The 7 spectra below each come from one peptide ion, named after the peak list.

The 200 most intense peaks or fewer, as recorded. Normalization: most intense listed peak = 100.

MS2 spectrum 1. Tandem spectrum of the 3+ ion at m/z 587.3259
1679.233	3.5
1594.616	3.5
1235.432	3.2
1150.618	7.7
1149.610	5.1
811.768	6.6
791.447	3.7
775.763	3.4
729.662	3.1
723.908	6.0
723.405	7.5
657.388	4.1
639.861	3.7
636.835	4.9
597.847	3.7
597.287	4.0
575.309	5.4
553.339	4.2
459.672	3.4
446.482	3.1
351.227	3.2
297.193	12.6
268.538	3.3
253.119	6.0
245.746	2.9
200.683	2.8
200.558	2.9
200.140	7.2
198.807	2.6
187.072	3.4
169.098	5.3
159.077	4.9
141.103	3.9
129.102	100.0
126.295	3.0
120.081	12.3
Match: DAKPAKPTIQLKTDFS (90%)
Cleavages seen: 5 of 15
Stretches of unproven order: D1-A2, P4-K6, P7-L11, K12-D14, F15-S16
Fragment assignments: 297.193: internal-AKP, 120.081: immonium F, 723.405: y13 2+, 723.908: y13 2+ M+1, 253.119: y2, 575.309: y10 2+, 1149.610: y10, 159.077: a2, 553.339: internal-PTIQL, 597.287: y5, 791.447: b8-H2O, 187.072: b2

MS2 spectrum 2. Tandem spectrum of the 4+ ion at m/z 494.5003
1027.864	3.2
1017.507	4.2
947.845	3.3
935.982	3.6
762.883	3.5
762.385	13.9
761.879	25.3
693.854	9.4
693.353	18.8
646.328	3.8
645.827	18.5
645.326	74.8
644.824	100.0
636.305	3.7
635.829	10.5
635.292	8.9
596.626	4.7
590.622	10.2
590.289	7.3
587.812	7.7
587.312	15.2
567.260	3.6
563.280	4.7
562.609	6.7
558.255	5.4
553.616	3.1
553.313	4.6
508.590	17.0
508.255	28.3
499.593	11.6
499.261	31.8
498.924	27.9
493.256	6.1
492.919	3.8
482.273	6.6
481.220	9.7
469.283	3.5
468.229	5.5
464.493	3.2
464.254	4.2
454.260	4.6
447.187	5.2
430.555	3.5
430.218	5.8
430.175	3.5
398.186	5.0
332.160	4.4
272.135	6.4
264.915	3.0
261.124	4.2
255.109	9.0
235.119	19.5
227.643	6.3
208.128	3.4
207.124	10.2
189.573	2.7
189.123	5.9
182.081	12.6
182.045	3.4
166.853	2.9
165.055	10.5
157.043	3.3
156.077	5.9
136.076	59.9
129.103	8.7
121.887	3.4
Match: DRPLATPRHEDPHYTLG (99%)
Cleavages seen: 10 of 16
Stretches of unproven order: D1-R2, P3-L4, T6-R8, H9-E10, L16-G17
Fragment assignments: 644.824: b11 2+, 645.326: b11 2+ M+1, 136.076: immonium Y, 508.255: b13 3+, 761.879: b13 2+, 235.119: internal-PH, 693.353: b12 2+, 645.827: b11 2+ M+2, 508.590: b13 3+ M+1, 587.312: b10 2+, 762.385: b13 2+ M+1, 207.124: internal-PH-CO, 693.854: b12 2+ M+1, 255.109: b2-NH3, 635.292: internal-PRHED, 587.812: b10 2+ M+1, 590.289: y5, 562.609: b14 3+, 482.273: b4, 272.135: b2, 189.123: y2, 430.218: b11 3+, 398.186: internal-PHY, 553.313: b5, 454.260: b8 2+, 646.328: b11 2+ M+3, 636.305: b11-NH3 2+, 762.883: b13 2+ M+2, 430.555: b11 3+ M+1, 208.128: internal-PH-CO M+1

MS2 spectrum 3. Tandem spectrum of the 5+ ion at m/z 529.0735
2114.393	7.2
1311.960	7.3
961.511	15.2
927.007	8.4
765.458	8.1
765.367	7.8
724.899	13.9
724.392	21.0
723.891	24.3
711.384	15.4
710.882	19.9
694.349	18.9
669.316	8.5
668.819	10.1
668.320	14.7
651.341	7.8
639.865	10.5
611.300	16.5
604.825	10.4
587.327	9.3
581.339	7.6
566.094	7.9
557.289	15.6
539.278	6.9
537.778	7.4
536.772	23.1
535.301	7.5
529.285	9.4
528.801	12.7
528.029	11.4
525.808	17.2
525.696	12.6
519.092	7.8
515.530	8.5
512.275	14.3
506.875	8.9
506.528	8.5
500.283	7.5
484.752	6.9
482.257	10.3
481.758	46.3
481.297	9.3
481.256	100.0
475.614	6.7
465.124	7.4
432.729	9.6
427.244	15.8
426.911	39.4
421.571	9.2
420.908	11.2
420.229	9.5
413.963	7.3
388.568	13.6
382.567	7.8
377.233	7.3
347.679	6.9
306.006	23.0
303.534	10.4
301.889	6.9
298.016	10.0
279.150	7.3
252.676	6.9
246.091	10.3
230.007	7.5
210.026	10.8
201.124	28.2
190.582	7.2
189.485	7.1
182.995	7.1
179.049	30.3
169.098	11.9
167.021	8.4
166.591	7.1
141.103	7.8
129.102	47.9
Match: DLKQYRKTSSVNMEPAVHHKLC(cam) (90%)
Cleavages seen: 8 of 21
Stretches of unproven order: D1-V11, M13-E14, A16-V17, K20-L21
Fragment assignments: 481.256: y8 2+, 481.758: y8 2+ M+1, 179.049: y1, 201.124: a2, 536.772: y9-H2O 2+, 710.882: b12 2+, 694.349: y5, 611.300: y10 2+, 557.289: y4, 711.384: b12 2+ M+1, 961.511: y8, 668.320: y11 2+, 482.257: y8 2+ M+2, 668.819: y11 2+ M+1, 432.729: y7 2+, 420.229: y3, 669.316: y11 2+ M+2, 279.150: y4 2+, 539.278: y4-H2O, 347.679: y5 2+

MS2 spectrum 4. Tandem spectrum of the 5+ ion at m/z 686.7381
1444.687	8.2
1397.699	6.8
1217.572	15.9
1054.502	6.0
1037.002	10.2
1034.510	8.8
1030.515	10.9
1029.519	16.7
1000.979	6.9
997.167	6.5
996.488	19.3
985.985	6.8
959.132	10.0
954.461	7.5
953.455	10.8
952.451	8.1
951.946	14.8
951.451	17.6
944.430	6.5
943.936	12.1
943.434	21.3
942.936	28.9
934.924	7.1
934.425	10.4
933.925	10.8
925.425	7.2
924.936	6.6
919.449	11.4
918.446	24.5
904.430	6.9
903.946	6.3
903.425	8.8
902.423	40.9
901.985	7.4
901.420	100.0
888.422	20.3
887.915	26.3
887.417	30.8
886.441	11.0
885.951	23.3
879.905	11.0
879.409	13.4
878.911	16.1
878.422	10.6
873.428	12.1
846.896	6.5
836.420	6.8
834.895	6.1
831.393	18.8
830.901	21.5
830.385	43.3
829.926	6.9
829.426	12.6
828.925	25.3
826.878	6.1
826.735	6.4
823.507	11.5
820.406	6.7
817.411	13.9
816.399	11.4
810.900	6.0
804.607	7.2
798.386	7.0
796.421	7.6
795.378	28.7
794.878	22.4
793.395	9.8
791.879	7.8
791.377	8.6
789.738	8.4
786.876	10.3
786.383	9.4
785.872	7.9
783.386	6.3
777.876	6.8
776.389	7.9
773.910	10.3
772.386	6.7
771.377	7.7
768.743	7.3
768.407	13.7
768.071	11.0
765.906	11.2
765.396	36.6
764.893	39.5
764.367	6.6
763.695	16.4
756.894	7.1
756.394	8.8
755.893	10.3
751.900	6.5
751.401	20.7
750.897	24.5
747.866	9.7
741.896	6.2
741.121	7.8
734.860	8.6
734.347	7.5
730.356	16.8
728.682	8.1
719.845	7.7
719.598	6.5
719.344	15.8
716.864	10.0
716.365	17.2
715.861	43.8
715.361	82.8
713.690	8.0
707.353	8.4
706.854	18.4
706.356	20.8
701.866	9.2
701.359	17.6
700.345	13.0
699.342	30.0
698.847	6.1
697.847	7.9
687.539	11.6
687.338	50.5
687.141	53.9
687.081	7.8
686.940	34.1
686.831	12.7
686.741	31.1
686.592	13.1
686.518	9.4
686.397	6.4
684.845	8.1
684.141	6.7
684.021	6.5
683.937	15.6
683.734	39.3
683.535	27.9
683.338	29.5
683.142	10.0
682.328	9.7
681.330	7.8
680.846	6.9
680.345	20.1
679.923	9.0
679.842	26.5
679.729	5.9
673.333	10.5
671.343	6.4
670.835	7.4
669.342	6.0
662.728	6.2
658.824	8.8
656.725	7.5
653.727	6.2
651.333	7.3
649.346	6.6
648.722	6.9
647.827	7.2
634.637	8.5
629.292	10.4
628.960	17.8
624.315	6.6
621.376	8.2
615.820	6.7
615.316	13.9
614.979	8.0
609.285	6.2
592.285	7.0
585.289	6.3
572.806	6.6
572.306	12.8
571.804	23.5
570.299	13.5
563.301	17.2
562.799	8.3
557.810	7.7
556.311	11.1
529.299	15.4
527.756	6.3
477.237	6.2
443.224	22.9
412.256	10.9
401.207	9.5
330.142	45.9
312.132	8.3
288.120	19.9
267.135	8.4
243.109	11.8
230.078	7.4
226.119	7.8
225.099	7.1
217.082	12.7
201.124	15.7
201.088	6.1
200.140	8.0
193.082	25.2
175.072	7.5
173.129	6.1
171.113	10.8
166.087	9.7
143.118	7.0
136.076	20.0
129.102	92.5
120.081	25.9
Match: DNARIEMAKLSEAVQNAENKYTHEMILHSS (99%)
Cleavages seen: 24 of 29
Stretches of unproven order: D1-N2, A3-I5, E24-M25
Fragment assignments: 901.420: b8, 715.361: b13 2+, 687.141: p 5+ M+2, 687.338: p 5+ M+3, 330.142: y3, 715.861: b13 2+ M+1, 830.385: b7, 902.423: b8 M+1, 764.893: b14 2+, 683.734: p-NH3 5+ M+2, 765.396: b14 2+ M+1, 686.940: p 5+ M+1, 686.741: p 5+, 887.417: y15 2+, 699.342: b6, 683.338: p-NH3 5+, 942.936: y16-NH3 2+, 795.378: y13 2+ M+1, 683.535: p-NH3 5+ M+1, 679.842: b12 2+, 887.915: y15 2+ M+1, 828.925: b15 2+, 193.082: y2, 571.804: b10 2+, 885.951: b16 2+, 443.224: y4, 794.878: y13 2+, 943.434: y16-NH3 2+ M+1, 706.356: b13-H2O 2+, 888.422: y15 2+ M+2, 680.345: b12 2+ M+1, 136.076: immonium Y, 288.120: internal-SEA, 996.488: b26 3+, 831.393: b7 M+1, 706.854: b13-H2O 2+ M+1, 951.451: y16 2+, 716.365: b13 2+ M+2, 730.356: y12 2+, 1029.519: b9, 878.911: y15-NH3 2+, 1217.572: y10, 201.124: internal-LS, 683.937: p-NH3 5+ M+3, 951.946: y16 2+ M+1, 615.316: b11 2+, 570.299: b5, 879.409: y15-NH3 2+ M+1, 700.345: b6 M+1, 572.306: b10 2+ M+1, 217.082: internal-SE, 829.426: b15 2+ M+1, 943.936: y16-NH3 2+ M+2, 873.428: a8, 243.109: internal-QN, 816.399: y7, 556.311: y5, 879.905: y15-NH3 2+ M+2, 1030.515: b9 M+1, 953.455: y8, 171.113: internal-AV, 878.422: y15-H2O 2+, 673.333: y11 2+, 755.893: b14-H2O 2+, 683.142: p-H2O 5+, 716.864: b13 2+ M+3, 401.207: internal-LSEA, 903.425: b8 M+2, 756.394: b14-H2O 2+ M+1, 634.637: y16 3+, 707.353: b13-H2O 2+ M+2, 562.799: b10-H2O 2+, 312.132: y3-H2O, 952.451: y16 2+ M+2, 200.140: internal-AK, 785.872: y13-H2O 2+, 681.330: b6-H2O, 954.461: y8 M+1, 175.072: y2-H2O, 734.347: y19 3+, 670.835: b12-H2O 2+, 230.078: b2, 225.099: internal-HS, 756.894: b14-H2O 2+ M+2, 798.386: y7-H2O, 143.118: internal-AV-CO, 1000.979: y17 2+, 829.926: b15 2+ M+2, 904.430: b8 M+3, 680.846: b12 2+ M+2, 985.985: b18 2+, 615.820: b11 2+ M+1, 820.406: b15-NH3 2+, 572.806: b10 2+ M+2, 944.430: y16-NH3 2+ M+3, 671.343: b12-H2O 2+ M+1, 527.756: y9 2+, 477.237: y8 2+, 609.285: y10 2+, 173.129: internal-LS-CO, 201.088: internal-EA, 1054.502: y9, 669.342: y6-H2O

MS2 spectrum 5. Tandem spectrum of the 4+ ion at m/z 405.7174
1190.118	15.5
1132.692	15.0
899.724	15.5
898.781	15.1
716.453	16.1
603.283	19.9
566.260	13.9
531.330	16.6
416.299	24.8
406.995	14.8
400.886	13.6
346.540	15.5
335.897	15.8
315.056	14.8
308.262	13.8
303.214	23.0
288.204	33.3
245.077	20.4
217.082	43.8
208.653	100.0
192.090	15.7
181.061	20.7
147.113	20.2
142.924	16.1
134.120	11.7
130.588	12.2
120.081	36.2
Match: DEFKRDQGIDIRK (90%)
Cleavages seen: 5 of 12
Stretches of unproven order: D1-E2, F3-I9
Fragment assignments: 208.653: y3 2+, 217.082: a2, 120.081: immonium F, 416.299: y3, 303.214: y2, 245.077: b2, 147.113: y1, 531.330: y4

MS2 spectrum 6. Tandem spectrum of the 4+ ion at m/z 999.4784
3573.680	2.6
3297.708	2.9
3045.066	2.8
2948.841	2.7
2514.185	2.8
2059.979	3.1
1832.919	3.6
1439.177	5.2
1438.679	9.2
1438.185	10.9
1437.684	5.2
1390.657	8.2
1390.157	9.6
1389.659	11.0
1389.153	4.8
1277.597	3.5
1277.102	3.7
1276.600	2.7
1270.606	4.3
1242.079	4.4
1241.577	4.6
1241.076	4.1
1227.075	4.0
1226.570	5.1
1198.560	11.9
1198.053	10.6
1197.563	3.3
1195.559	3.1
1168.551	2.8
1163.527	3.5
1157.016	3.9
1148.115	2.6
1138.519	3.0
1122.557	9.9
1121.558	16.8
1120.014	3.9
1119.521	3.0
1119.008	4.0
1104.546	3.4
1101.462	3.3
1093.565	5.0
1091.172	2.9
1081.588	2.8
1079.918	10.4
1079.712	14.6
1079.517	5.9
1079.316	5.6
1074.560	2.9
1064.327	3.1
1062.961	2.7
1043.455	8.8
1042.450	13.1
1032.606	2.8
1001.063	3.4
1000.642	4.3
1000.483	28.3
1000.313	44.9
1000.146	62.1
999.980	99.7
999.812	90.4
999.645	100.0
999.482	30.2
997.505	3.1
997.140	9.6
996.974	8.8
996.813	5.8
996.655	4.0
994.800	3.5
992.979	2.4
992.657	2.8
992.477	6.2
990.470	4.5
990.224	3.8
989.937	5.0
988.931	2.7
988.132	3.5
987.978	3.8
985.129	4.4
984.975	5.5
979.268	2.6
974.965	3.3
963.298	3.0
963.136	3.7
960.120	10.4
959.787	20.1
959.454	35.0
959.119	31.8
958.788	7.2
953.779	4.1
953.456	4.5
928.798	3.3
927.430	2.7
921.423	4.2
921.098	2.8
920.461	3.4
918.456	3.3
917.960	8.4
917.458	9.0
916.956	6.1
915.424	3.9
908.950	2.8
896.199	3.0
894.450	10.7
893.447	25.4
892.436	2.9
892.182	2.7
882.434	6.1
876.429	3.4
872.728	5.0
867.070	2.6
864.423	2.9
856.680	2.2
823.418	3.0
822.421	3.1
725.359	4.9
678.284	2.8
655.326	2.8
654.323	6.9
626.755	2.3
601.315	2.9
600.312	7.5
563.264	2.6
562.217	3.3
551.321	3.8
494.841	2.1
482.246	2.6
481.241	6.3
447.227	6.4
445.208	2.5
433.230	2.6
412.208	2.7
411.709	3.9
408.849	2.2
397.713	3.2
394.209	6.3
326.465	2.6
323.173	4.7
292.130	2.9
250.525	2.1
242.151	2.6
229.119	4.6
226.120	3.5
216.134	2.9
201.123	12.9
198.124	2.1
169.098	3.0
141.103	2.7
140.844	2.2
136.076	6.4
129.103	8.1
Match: DLPAGKDNAPAAPPQASPFSDDPNSYRMGEFLSKYQL (90%)
Cleavages seen: 10 of 36
Stretches of unproven order: D1-L2, P3-A9, P10-A12, P14-Q15, P18-D22, P23-R27, M28-S33, K34-L37
Fragment assignments: 999.482: p 4+, 1121.558: b12, 201.123: a2, 1389.659: y24 2+ M+1, 1438.185: y25 2+ M+1, 1122.557: b12 M+1, 1390.157: y24 2+ M+2, 1438.679: y25 2+ M+2, 917.458: y15 2+ M+1, 917.960: y15 2+ M+2, 1390.657: y24 2+ M+3, 958.788: y25 3+, 136.076: immonium Y, 447.227: internal-GEFL, 481.241: b10-H2O 2+, 394.209: internal-APPQ, 916.956: y15 2+, 882.434: b9, 1437.684: y25 2+, 1439.177: y25 2+ M+3, 1093.565: a12, 1389.153: y24 2+, 323.173: internal-PPQ, 1241.577: y21 2+ M+1, 229.119: b2, 1242.079: y21 2+ M+2, 1241.076: y21 2+, 551.321: y4, 1277.102: y22 2+ M+1, 1832.919: y15, 1277.597: y22 2+ M+2, 226.120: internal-PAG, 1104.546: b12-NH3, 1197.563: y20 2+, 562.217: internal-PFSDD, 918.456: y15 2+ M+3, 864.423: b9-H2O, 927.430: b27 3+, 1276.600: y22 2+, 242.151: y2-H2O

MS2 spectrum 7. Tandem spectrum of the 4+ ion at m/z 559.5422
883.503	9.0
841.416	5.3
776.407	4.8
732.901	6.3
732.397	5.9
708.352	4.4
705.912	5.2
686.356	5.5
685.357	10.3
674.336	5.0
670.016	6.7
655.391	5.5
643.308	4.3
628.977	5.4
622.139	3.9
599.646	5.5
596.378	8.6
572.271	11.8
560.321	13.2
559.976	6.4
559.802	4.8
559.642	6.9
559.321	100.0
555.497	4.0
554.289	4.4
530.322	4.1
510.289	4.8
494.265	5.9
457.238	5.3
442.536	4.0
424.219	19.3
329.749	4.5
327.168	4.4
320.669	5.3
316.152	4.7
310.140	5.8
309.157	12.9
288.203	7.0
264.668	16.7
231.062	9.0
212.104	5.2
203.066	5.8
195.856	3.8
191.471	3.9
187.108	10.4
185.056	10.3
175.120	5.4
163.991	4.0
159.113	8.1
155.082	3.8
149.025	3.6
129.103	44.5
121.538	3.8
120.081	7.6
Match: DDVKNLSSVEEPKKEIPPNP (90%)
Cleavages seen: 6 of 19
Stretches of unproven order: V3-N5, S8-I16, P18-P20
Fragment assignments: 424.219: y4, 309.157: y3-H2O, 572.271: b5, 685.357: b6, 231.062: b2, 596.378: internal-PKKEI, 732.901: y13 2+ M+1, 732.397: y13 2+, 310.140: y3-NH3, 203.066: a2, 686.356: b6 M+1, 841.416: b8-H2O, 212.104: y2-H2O, 776.407: b14-H2O 2+, 316.152: internal-SVE, 327.168: y3

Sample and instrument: The origin of the sample is Trichoplusia ni. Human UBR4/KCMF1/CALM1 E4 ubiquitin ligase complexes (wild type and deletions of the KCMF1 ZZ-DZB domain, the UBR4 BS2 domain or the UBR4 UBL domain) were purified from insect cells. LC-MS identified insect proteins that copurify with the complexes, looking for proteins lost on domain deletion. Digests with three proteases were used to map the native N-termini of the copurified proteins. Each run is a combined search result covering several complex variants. Sample details: strain: High Five cells; material: purified recombinant human UBR4/KCMF1/CALM1 complex with copurified insect proteins; extract: HisTrap affinity and size-exclusion purification. The protein sample was treated with Asp-N for digestion. The instrument in this experiment was Orbitrap Exploris 480; ions were fragmented by HCD.